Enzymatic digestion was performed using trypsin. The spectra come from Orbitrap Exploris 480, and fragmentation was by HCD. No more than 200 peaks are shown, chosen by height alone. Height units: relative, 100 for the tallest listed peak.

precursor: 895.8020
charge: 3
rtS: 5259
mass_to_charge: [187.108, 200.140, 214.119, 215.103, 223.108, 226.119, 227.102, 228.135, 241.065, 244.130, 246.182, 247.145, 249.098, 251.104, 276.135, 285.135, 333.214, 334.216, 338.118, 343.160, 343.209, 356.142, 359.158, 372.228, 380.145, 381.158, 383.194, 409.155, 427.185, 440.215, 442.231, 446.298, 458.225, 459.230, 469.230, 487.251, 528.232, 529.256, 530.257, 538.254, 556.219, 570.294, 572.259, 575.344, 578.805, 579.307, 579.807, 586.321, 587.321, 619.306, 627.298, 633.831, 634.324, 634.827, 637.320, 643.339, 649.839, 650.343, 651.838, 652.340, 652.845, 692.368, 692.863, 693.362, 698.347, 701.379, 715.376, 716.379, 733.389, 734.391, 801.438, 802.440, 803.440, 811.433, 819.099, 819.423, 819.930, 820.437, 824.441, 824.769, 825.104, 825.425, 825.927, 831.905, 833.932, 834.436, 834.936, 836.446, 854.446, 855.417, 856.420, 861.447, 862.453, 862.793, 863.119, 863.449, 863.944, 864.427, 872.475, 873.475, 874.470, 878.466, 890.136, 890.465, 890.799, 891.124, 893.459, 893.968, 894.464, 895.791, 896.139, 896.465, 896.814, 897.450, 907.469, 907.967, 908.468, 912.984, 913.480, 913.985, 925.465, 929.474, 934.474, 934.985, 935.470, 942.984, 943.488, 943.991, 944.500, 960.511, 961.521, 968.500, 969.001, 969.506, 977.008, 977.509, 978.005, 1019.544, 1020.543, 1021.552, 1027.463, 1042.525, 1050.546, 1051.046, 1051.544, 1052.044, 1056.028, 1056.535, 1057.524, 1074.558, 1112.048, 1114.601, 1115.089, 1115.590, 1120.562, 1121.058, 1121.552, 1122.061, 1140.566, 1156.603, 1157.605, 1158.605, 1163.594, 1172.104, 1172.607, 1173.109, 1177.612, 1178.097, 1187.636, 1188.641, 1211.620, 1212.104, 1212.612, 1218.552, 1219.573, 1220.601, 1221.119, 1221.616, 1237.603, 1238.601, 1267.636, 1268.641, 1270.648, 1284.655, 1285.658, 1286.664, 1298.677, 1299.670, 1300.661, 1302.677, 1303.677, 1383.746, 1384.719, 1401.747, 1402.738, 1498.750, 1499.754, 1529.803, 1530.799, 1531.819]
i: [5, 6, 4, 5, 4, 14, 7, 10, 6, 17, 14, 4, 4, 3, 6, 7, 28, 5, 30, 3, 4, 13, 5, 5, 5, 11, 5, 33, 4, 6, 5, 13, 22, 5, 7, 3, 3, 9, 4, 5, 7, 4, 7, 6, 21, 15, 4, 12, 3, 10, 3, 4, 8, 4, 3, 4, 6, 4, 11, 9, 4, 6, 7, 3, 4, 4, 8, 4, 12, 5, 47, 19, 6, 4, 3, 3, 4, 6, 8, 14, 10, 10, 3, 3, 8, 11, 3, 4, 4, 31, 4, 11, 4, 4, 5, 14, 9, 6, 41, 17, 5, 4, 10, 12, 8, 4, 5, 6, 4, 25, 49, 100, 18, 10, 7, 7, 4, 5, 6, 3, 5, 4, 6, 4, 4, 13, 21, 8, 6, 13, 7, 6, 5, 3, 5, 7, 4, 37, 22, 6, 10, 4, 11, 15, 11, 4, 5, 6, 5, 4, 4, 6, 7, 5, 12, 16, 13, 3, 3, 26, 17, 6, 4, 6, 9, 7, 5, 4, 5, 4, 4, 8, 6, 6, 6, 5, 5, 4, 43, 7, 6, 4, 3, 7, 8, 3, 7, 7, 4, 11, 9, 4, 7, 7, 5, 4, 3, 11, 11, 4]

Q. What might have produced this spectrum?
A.
1. VDKDKFQVNLDVQHFAPEEISVK, secure

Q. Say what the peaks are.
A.
ion	m/z
y(7)	801.438
y(8)	872.475
y(9)	1019.544
y(3)	333.214
y(10)	1156.603
y(9) 13C	1020.543
b(4)	458.225
b(8)-NH3	943.488
y(10)^2	578.805
y(7) 13C	802.440
y(10) 13C	1157.605
y(8) 13C	873.475
int(DK)	244.130
b(19)^2 13C	1121.058
y(18)^2 13C	1051.046
y(10)^2 13C	579.307
y(21)^3 13C	824.769
y(2)	246.182
y(15)^2	863.449
y(4)	446.298
b(16)^2	942.984
b(19)^2 13C2	1121.552
b(8)	960.511
b(19)^2	1120.562
b(5)	586.321
prec-NH3^3 13C	890.465
b(6)	733.389
y(18)^2	1050.546
b(13)	1529.803
b(14)^2 13C	834.436
b(11)^2	651.838
b(7)	861.447
y(18)^2 13C2	1051.544
b(11)	1302.677
b(13) 13C	1530.799
prec-NH3^3	890.136
y(21)^3 13C2	825.104
int(QV)	228.135
b(14)-NH3^2	825.425
y(20)^2 13C	1172.607
y(15)^2 13C	863.944
b(11)^2 13C	652.340
b(11) 13C	1303.677
b(6)-H2O	715.376
b(11)-NH3	1285.658
y(11)-NH3^2	634.324
b(14)^2	833.932
prec-NH3^3 13C2	890.799
b(21)-NH3^2	1212.104
y(21)^3	824.441
int(HF)	285.135
b(15)^2	907.469
b(12)-NH3^2	692.863
int(PE)	227.102
b(15)^2 13C	907.967
int(PEEI)	469.230
y(11)	1284.655
b(8) 13C	961.521
b(12)-NH3	1384.719
y(20)^2 13C2	1173.109
b(12)	1401.747
y(17)^2 13C	977.509
y(16)^2 13C	913.480
y(12)^2	692.368
int(FQ)	276.135
y(17)-NH3^2	968.500
b(8)-NH3 13C	944.500
y(11)-NH3	1267.636
y(19)^2	1114.601
b(21)-NH3^2 13C	1212.612
y(10) 13C2	1158.605
b(18)^2 13C	1056.535
y(7) 13C2	803.440
b(4)-H2O	440.215
y(9) 13C2	1021.552
int(QV-CO)	200.140
y(20)^2	1172.104
y(5)	575.344
b(16)-NH3^2	934.474
y(3) 13C	334.216
y(17)-NH3^2 13C	969.001
b(10)	1187.636
b(2)	215.103
y(16)^2	912.984
y(17)^2	977.008
b(6) 13C	734.391
int(DKD)	359.158
b(4) 13C	459.230
b(21)^2	1220.601
b(18)^2	1056.028
int(VNLD)	442.231
b(9)-NH3	1057.524
a(2)	187.108
b(10) 13C	1188.641
y(11)-NH3 13C	1268.641
b(15)^2 13C2	908.468
b(6)-H2O 13C	716.379
y(11)-NH3^2 13C	634.827
y(10)^2 13C2	579.807
b(9)	1074.558
int(VN)	214.119
y(18)^2 13C3	1052.044
y(20)-NH3^2	1163.594
b(21)-H2O^2	1211.620
y(13)	1498.750
b(7) 13C	862.453
y(17)^2 13C2	978.005
y(11)-H2O^2	633.831
y(15)-H2O^2	854.446
b(11)^2 13C2	652.845
int(APEE)	427.185
b(12)^2	701.379
b(19)-NH3^2	1112.048
y(10)-NH3^2	570.294
b(14)^2 13C2	834.936
int(NLD)	343.160
b(12)-NH3^2 13C	693.362
y(13) 13C	1499.754
y(17)-NH3^2 13C2	969.506
int(DKDK)	487.251
b(11)-NH3 13C	1286.664
b(5) 13C	587.321
b(19)^2 13C3	1122.061
b(14)-NH3^2 13C	825.927
y(16)^2 13C2	913.985